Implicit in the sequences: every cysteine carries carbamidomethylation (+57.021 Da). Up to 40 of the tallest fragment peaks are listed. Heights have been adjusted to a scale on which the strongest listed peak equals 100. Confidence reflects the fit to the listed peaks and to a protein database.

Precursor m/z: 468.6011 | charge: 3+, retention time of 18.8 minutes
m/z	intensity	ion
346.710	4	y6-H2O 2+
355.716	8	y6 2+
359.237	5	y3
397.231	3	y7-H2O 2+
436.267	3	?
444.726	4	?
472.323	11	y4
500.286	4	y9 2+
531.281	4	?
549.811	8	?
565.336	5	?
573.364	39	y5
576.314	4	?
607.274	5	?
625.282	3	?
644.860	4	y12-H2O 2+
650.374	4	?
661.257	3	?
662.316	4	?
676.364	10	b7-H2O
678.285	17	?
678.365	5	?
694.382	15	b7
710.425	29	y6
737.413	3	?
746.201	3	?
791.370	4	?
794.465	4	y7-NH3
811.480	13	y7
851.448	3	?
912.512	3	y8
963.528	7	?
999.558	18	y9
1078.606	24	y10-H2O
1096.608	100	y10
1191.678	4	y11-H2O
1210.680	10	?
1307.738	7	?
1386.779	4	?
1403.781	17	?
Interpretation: PPIPSTTHTLIAR - 0.99
Share of listed intensity explained: 71% | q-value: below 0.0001 | From protein: Sec20 C-terminal domain-containing protein (PDIGIT_LOCUS2078, A0A9W4U439) | Protein positions: 2-14 | Precursor neutral mass: 1402.781 Da

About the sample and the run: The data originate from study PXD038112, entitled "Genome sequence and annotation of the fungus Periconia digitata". Organism: Periconia digitata. Experimental condition: strain: Y3 (CNCM I-4278); material: mycelium. Protease for the digest: trypsin. The experiment used timsTOF Pro as its mass spectrometer.